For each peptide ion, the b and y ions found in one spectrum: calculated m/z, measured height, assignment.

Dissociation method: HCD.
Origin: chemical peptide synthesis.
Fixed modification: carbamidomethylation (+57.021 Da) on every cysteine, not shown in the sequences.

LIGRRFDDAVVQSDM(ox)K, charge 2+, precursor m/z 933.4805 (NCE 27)
294.148 / 6 y2; 487.264 / 2 b8++;
496.207 / 3 y4; 596.399 / 2 b5;
621.851 / 2 b11++; 624.266 / 3 y5;
685.881 / 4 b12++; 723.334 / 3 y6;
729.397 / 1 b13++; 786.910 / 100 b14++;
858.494 / 24 b7; 860.428 / 9 b15++;
893.440 / 36 y8; 973.521 / 29 b8;
1008.467 / 15 y9; 1143.627 / 2 b10;
1242.695 / 2 b11

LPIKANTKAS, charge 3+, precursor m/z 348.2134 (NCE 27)
106.050 / 7 y1; 177.087 / 10 y2;
211.144 / 22 b2; 305.182 / 5 y3;
360.206 / 26 y7++; 406.230 / 5 y4;
416.748 / 33 y8++; 465.274 / 100 y9++;
520.273 / 6 y5; 591.310 / 28 y6;
719.405 / 54 y7; 832.489 / 9 y8

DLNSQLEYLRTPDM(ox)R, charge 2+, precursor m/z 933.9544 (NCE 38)
175.119 / 74 y1; 229.118 / 56 b2;
322.154 / 100 y2; 343.161 / 39 b3;
430.193 / 28 b4; 534.234 / 3 y4;
558.252 / 13 b5; 635.282 / 5 y5;
667.341 / 9 b11++; 671.336 / 14 b6;
800.378 / 5 b7; 876.441 / 5 y14++;
1232.627 / 5 b10; 1430.727 / 23 b12;
1545.754 / 69 b13

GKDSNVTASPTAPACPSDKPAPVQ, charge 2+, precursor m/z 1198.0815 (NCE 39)
147.076 / 47 y1; 186.124 / 32 b2;
246.145 / 18 y2; 301.151 / 22 b3;
343.198 / 100 y3; 388.183 / 27 b4;
414.235 / 19 y4; 502.226 / 19 b5;
511.287 / 47 y5; 601.294 / 24 b6;
639.382 / 42 y6; 754.409 / 7 y7;
773.379 / 14 b8; 860.411 / 12 b9;
938.494 / 40 y9; 1098.525 / 8 y10;
1129.548 / 7 b12; 1266.615 / 35 y12;
1337.652 / 8 y13; 1535.752 / 14 y15

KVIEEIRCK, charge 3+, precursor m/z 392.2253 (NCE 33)
147.113 / 4 y1; 228.171 / 3 b2;
232.126 / 1 y3++; 288.668 / 17 y4++;
307.143 / 9 y2; 341.255 / 2 b3;
353.189 / 5 y5++; 417.711 / 16 y6++;
463.245 / 18 y3; 470.297 / 1 b4;
474.253 / 30 y7++; 514.781 / 1 b8++;
523.787 / 12 y8++; 576.329 / 33 y4;
599.340 / 1 b5; 705.371 / 47 y5;
834.414 / 100 y6; 947.498 / 15 y7